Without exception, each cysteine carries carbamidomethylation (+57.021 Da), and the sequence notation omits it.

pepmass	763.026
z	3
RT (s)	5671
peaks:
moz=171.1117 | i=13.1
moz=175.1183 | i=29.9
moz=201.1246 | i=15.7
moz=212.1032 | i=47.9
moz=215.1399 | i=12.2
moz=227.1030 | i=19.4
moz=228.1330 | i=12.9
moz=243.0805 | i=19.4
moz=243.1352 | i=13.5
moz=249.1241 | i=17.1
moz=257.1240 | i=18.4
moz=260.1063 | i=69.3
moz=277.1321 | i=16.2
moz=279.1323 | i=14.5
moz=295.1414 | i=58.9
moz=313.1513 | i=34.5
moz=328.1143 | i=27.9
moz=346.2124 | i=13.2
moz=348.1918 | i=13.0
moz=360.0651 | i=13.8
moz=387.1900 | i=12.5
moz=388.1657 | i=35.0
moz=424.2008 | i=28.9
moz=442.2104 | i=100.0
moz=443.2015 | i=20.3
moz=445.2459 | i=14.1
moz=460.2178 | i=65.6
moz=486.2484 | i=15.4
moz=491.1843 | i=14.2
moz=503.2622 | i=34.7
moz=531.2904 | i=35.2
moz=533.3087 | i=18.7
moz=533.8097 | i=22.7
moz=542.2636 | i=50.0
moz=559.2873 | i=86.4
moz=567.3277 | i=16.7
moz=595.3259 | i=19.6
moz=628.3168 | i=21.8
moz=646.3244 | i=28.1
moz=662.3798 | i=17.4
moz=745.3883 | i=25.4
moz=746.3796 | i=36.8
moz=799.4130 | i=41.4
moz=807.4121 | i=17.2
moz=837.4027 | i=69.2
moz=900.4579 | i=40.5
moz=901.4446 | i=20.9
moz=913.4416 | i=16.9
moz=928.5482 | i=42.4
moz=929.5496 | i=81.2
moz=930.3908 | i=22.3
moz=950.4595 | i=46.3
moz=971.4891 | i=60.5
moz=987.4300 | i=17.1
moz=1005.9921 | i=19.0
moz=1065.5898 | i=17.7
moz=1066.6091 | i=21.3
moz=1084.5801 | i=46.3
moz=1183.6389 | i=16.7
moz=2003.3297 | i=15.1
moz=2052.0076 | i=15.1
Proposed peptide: MQQPEPDDYVIATGETHTVR
Match confidence: 0.90
Other possibilities: none close
PTMs: none; Monoisotopic mass: 2286.0587 Da; Intensity explained: 36%; Protein's organism: Aquifex aeolicus; Cleavage: one end was not made by the enzyme
Fragment assignments: 175.1183 -> y1+, 243.0805 -> b2-NH3+, 260.1063 -> b2+, 328.1143 -> internal PDD, 388.1657 -> b3+, 442.2104 -> y8-NH3++, 486.2484 -> y9++, 595.3259 -> y5-H2O+, 799.4130 -> y7+, 837.4027 -> y15++, 900.4579 -> y8+, 950.4595 -> y17++, 971.4891 -> y9+, 1005.9921 -> y18-NH3++, 1084.5801 -> y10+, 1183.6389 -> y11+

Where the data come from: The sample comes from Aquifex aeolicus. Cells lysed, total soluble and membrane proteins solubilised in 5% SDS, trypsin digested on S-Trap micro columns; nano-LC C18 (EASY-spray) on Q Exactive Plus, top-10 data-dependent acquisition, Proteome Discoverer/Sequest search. The sample: strain: VF5; material: cells; medium: SME mineral medium with thiosulfate under H2/CO2; time: late exponential phase; extract: total protein extract (5% SDS), S-Trap digestion. Protease used: trypsin. Fragmented by HCD.